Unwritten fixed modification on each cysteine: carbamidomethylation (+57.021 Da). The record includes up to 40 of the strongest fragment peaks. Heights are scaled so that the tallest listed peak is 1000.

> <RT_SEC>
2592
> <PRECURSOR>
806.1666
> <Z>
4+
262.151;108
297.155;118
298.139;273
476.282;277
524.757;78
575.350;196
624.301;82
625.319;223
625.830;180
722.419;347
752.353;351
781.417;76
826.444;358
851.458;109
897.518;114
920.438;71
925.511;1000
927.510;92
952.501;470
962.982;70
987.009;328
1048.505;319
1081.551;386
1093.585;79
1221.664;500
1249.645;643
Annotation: 925.511: b9; 1249.645: y11; 1221.664: b12; 952.501: y8; 1081.551: y9; 826.444: b8; 722.419: y6; 987.009: b19(2+); 476.282: y4; 298.139: internal PAE; 625.319: y11(2+); 575.350: y5; 297.155: internal PAQ; 897.518: a9; 851.458: y7; 262.151: y2; 624.301: internal PKDPDA; 1093.585: b11; 781.417: b15(2+)
Likeliest peptide: GVGDRELVVPAQPKDPDAQPAETEFVTISR [90%]
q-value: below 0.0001 | Organism: Caulobacter vibrioides

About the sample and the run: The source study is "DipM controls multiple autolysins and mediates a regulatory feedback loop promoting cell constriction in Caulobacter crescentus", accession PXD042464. Sample source (organism): Caulobacter vibrioides. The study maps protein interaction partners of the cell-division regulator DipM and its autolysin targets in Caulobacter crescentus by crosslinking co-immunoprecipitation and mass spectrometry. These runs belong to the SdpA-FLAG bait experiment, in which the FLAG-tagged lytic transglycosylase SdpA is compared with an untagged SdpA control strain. Sample conditions: strain: NA1000 derivative; material: cells; extract: anti-FLAG co-immunoprecipitation after formaldehyde crosslinking. Enzyme: trypsin. Spectra were acquired by HCD fragmentation; the instrument was Q Exactive Plus.